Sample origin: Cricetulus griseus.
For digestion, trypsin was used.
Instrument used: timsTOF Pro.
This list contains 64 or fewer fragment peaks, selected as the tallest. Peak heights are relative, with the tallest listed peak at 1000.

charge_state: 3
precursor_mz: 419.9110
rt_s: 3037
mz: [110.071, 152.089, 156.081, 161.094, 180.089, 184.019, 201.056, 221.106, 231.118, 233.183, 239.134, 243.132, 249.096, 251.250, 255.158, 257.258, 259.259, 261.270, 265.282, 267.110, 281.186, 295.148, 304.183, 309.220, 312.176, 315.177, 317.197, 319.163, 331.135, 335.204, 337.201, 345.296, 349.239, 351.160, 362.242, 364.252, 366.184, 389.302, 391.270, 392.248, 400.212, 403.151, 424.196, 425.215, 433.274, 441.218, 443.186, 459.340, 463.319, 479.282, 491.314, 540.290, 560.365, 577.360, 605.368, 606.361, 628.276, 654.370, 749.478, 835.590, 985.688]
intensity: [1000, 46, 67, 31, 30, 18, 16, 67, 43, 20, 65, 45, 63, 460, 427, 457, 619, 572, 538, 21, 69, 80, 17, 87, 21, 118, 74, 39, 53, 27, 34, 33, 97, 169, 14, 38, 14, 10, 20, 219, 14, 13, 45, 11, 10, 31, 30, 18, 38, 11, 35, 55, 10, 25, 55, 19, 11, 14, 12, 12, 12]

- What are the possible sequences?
  1. (+304.21)-SVNIVEHR - 95%

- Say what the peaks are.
  110.071 -> imm H, 392.248 -> b(1), 295.148 -> y(2)-NH3, 605.368 -> b(3), 540.290 -> y(4), 424.196 -> y(3)-NH3, 364.252 -> a(1), 463.319 -> a(2), 491.314 -> b(2), 441.218 -> y(3), 577.360 -> a(3), 312.176 -> y(2)